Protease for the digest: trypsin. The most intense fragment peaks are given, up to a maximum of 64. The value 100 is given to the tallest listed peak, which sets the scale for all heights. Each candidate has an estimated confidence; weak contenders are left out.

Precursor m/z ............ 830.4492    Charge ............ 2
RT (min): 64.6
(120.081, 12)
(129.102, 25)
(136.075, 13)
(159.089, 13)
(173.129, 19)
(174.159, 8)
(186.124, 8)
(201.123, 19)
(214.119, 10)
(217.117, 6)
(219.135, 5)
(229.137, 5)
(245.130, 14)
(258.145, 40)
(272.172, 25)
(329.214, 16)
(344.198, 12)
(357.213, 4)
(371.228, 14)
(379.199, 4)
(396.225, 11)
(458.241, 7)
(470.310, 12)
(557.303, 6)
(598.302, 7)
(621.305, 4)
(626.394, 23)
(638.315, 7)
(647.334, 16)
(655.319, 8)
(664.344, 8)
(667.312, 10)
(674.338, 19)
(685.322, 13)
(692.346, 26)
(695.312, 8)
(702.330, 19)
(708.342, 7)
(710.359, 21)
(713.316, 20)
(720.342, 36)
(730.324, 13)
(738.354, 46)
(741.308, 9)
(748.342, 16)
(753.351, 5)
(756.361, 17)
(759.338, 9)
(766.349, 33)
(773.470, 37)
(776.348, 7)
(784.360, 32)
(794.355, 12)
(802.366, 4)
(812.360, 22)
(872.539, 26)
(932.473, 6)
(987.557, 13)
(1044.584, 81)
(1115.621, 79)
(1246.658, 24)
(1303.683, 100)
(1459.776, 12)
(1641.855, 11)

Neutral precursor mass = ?
The value is 1658.884 Da, the product of (m/z − 1.00728) and 2.

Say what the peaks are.
120.081 imm F, 173.129 a2, 201.123 b2, 214.119 internal-GVG, 258.145 b3, 272.172 y2, 357.213 b4, 396.225 b5-H2O, 470.310 y4, 598.302 b7-H2O, 626.394 y6, 655.319 b8-H2O, 773.470 y7, 872.539 y8, 987.557 y9, 1044.584 y10, 1115.621 y11, 1246.658 y12, 1303.683 y13, 1459.776 y15

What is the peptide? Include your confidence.
SLGVGMAGDVFGVVVPR
Est. probability: 99%
Runners-up: nothing close

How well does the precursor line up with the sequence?
We calculate m/z 830.4480, so the error is +1.5 ppm.